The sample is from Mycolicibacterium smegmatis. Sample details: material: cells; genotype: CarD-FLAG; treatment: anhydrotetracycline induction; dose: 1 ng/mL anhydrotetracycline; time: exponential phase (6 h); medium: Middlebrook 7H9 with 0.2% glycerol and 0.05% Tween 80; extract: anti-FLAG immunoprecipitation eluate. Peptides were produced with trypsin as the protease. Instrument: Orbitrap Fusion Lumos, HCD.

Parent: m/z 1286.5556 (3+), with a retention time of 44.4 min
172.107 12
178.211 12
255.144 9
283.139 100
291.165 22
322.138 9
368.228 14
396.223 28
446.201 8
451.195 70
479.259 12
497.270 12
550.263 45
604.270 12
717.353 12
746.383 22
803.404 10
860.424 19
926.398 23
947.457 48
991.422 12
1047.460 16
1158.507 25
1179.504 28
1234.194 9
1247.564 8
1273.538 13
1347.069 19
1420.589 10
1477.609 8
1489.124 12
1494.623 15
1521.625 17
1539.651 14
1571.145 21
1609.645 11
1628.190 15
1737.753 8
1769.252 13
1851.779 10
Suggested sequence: SAYPGQITSNM(ox)FC(cam)AGYLEGGKDSC(cam)QGDSGGPVVC(cam)SGK [90%]
Modifications: oxidation on M11, carbamidomethylation on C13, carbamidomethylation on C24 and carbamidomethylation on C34; Calculated mass: 3856.6437 Da; Mass error: +0.3 ppm; Share of listed intensity explained: 72%; Bond coverage: 16 of 36; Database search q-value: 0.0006; Protein match: Serine protease 1 (PRSS1, P00760); Location: 173-209; Organism: Bos taurus; Observed mass: 3856.645 Da
Peak annotations:
- 283.14: internal PGQ
- 291.17: y3
- 322.14: b3
- 396.22: internal PGQI
- 446.20: internal YPGQ
- 451.20: y4
- 497.27: internal PGQIT
- 550.26: y5
- 604.27: b6
- 717.35: b7
- 746.38: y7
- 803.40: y8
- 860.42: y9
- 926.40: y19 2+
- 947.46: y10
- 1047.46: y21 2+
- 1179.50: y34 3+
- 1247.56: y13
- 1477.61: y15-NH3
- 1494.62: y15
- 1571.15: y30 2+
- 1609.65: y16
- 1737.75: y17
- 1851.78: y19